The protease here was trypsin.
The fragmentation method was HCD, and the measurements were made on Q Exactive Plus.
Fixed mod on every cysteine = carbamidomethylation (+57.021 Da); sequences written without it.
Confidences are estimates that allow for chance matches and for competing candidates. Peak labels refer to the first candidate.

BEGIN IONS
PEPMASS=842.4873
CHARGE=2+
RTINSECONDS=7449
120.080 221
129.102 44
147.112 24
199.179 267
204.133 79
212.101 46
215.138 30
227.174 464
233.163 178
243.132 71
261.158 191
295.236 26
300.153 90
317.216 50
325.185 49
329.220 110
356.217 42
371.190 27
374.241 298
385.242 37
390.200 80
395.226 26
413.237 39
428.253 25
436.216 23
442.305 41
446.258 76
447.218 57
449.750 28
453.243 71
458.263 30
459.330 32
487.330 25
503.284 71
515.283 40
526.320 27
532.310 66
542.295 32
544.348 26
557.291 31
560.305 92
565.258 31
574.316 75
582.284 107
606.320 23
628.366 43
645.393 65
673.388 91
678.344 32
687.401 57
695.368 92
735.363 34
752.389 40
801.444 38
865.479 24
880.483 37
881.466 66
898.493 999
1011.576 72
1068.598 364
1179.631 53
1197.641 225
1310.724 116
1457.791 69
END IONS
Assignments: y1 at 147.112, y2 at 204.133, y3 at 317.216, y4 at 446.258, y5 at 574.316, y6 at 687.401, y7 at 801.444, y8 at 898.493, y8^2 at 449.750, y9 at 1011.576, y10 at 1068.598, y11 at 1197.641, y12 at 1310.724, y13 at 1457.791, b2 at 227.174, b3 at 374.241, b4 at 487.330, b6 at 673.388, y1-18 at 129.102, y5-17 at 557.291, y8-18 at 880.483, y8-17 at 881.466, y11-18 at 1179.631, a2 at 199.179, a4 at 459.330, a6 at 645.393, internal PN at 212.101, internal LE-28 at 215.138, internal LF-28 at 233.163, internal LE at 243.132, internal LF at 261.158, internal LEG at 300.153, internal LPN at 325.185, internal LQE at 371.190, internal FLE at 390.200, internal LEGL at 413.237, internal FLEG at 447.218, internal PNLQ at 453.243, internal LFLE at 503.284, internal PNLQE at 582.284, internal PNLQEL at 695.368, imm. F at 120.080
Candidate: ILFLEGLPNLQELGK (99%)
Modified residues: none
Molecular formula: C79H130N18O22
Bonds covered: 13 of 14